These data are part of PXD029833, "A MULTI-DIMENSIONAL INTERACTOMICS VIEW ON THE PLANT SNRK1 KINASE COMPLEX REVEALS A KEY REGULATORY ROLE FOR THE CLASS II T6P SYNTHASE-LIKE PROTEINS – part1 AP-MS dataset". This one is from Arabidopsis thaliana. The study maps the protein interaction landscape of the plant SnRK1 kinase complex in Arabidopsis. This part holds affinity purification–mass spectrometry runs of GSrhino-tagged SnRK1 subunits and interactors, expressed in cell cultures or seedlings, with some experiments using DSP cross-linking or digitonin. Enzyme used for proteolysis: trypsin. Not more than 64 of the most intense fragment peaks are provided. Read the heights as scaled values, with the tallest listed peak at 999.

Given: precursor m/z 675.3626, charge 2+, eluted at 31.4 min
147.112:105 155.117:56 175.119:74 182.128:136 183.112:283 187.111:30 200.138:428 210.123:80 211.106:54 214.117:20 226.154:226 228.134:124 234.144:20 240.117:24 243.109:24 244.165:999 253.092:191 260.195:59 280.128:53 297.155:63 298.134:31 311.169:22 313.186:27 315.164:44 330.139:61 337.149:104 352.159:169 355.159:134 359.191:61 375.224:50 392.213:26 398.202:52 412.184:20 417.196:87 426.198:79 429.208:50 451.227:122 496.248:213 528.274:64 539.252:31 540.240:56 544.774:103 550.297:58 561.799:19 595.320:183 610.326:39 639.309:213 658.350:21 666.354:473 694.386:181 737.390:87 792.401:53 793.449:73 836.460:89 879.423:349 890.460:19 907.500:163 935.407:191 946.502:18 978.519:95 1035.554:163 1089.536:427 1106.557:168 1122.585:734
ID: QVSGANVVVHDPK
Probability: 99%
Elemental formula: C58H96N18O19
Calculated monoisotopic mass: 1348.7099 Da
Mass error: +0.5 ppm
Order taken from the database: Q1-V2
Labelled peaks:
- y(1) +K, 147.112
- y(2) +P, 244.165
- y(3) +D, 359.191
- y(4) +H, 496.248
- y(5) +V, 595.320
- y(6) +V, 694.386
- y(7) +V, 793.449
- y(8) +N, 907.500
- y(9) +A, 978.519
- y(10) +G, 1035.554
- y(11) +S, 1122.585
- y(11)++, 561.799
- b(2) +QV, 228.134
- b(3) +S, 315.164
- b(11), 1106.557
- y(2)-H2O, 226.154
- y(8)-NH3, 890.460
- b(2)-H2O, 210.123
- b(2)-NH3, 211.106
- b(3)-H2O, 297.155
- b(3)-NH3, 298.134
- b(4)-NH3, 355.159
- b(5)-NH3, 426.198
- b(6)-H2O, 539.252
- b(6)-NH3, 540.240
- b(7)-NH3, 639.309
- b(8)-H2O, 737.390
- b(9)-H2O, 836.460
- b(11)-NH3, 1089.536
- b(11)-H2O++, 544.774
- a(2), 200.138
- prec-H2O++, 666.354
- internal-NV, 214.117
- internal-GAN, 243.109
- internal-HD, 253.092
- internal-NVV, 313.186
- internal-SGAN, 330.139
- internal-VHD, 352.159
- internal-VVHD, 451.227